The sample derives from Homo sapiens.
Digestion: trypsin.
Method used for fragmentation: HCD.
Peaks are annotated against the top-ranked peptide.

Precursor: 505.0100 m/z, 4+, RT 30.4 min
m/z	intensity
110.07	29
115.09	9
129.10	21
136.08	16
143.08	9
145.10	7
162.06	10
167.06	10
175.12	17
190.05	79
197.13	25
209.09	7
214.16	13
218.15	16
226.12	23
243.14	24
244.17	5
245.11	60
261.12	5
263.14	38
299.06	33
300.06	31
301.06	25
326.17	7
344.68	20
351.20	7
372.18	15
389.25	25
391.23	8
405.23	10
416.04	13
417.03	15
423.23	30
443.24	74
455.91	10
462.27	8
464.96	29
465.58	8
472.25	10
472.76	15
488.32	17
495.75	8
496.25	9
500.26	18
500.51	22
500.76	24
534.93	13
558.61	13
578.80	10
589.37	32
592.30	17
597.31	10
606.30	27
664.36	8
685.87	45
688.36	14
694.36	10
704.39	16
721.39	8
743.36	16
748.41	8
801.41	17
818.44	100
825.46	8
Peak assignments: y1 = 175.12, y4 = 443.24, y5 = 606.30, y6 = 743.36, y6^2 = 372.18, y10^2 = 597.31, y12^2 = 694.36, y14^3 = 534.93, y15^3 = 558.61, y16^3 = 592.30, b3-NH3 = 326.17, b11-H2O^2 = 578.80, a2 = 214.16, precursor-H2O^4 = 500.26, imm H = 110.07, imm Y = 136.08, precursor-H2O^4 M+1 = 500.51, precursor-H2O^4 M+2 = 500.76
Best candidate: QLTANTGHTIHVHYPGNR with an M+1 precursor (0.90)
Elemental formula: C87H134N30O26
Theoretical neutral mass: 2015.0086 Da
Taxon: Homo sapiens
Residues the ladder does not order: Q1-L2, N5-T6, G7-H8, T9-V12, P15-N17